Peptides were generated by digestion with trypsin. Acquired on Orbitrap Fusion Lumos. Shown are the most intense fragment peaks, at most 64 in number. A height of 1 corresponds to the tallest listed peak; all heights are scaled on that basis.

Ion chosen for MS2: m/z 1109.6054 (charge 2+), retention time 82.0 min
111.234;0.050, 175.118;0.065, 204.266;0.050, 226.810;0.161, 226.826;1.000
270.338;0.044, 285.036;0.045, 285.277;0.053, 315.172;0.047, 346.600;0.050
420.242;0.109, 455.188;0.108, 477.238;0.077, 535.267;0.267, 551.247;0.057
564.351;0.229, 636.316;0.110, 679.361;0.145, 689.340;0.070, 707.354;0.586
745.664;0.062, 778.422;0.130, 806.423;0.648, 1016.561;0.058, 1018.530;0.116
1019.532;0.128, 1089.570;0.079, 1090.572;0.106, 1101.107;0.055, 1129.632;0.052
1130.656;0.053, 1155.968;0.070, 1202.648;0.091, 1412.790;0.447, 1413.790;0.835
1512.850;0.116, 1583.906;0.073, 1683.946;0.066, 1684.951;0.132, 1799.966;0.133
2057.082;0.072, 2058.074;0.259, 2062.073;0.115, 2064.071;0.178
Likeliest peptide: [TMTpro]-DDTAVPLLAPNQDIYLR
Certainty: 0.99
Modifications: a TMTpro tag on the N-terminus
Elemental formula: C93[13C]7H161N23[15N]2O31
Bond coverage: 10 of 16
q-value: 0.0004
Ion assignments: 806.423 [b5], 707.354 [b4], 1412.790 [y12], 535.267 [b2], 564.351 [y4], 679.361 [a4], 1684.951 [y15 iso1], 778.422 [a5], 1019.532 [y8 iso1], 1018.530 [y8], 636.316 [b3], 420.242 [b1], 455.188 [internal-PNQD], 1090.572 [y9 iso1], 1202.648 [y10], 1089.570 [y9], 689.340 [b4-H2O], 1683.946 [y15], 175.118 [y1], 1016.561 [b7], 1129.632 [b8]